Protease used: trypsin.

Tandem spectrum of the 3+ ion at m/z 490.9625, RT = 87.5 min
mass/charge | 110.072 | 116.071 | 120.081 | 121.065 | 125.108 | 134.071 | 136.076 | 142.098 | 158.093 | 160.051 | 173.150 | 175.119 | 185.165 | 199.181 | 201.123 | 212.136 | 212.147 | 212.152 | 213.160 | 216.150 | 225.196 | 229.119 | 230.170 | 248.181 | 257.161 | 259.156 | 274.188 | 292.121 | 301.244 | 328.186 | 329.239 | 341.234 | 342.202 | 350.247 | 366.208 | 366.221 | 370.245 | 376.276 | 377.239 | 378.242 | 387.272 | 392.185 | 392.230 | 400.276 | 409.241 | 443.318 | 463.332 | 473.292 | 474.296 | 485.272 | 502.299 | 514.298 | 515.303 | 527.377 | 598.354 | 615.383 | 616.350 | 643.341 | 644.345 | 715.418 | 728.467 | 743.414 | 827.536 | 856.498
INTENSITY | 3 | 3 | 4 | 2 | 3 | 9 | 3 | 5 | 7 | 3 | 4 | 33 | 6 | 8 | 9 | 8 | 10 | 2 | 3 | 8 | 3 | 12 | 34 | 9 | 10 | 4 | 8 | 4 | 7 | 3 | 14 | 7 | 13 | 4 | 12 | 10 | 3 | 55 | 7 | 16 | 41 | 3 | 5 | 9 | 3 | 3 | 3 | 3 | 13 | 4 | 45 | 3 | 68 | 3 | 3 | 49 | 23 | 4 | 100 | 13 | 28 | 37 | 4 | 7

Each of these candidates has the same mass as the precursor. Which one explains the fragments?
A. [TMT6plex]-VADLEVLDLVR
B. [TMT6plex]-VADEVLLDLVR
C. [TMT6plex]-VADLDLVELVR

Pick B, [TMT6plex]-VADEVLLDLVR. Matched b and y ions per candidate: 9 for A, 13 for B and 10 for C.

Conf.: confident, 99%
Peak identities:
- 158.093: y1-NH3
- 175.119: y1
- 185.165: int(VL-CO)
- 201.123: int(EV-CO)
- 213.160: int(VL)
- 229.119: int(EV)
- 230.170: cleaved tag
- 257.161: y2-NH3
- 274.188: y2
- 301.244: a1
- 328.186: int(DLV)
- 329.239: b1
- 342.202: int(EVL)
- 370.245: y3-NH3
- 387.272: y3
- 400.276: b2
- 485.272: y4-NH3
- 502.299: y4
- 515.303: b3
- 598.354: y5-NH3
- 615.383: y5
- 616.350: a4
- 644.345: b4
- 715.418: a5
- 728.467: y6
- 743.414: b5
- 827.536: y7
- 856.498: b6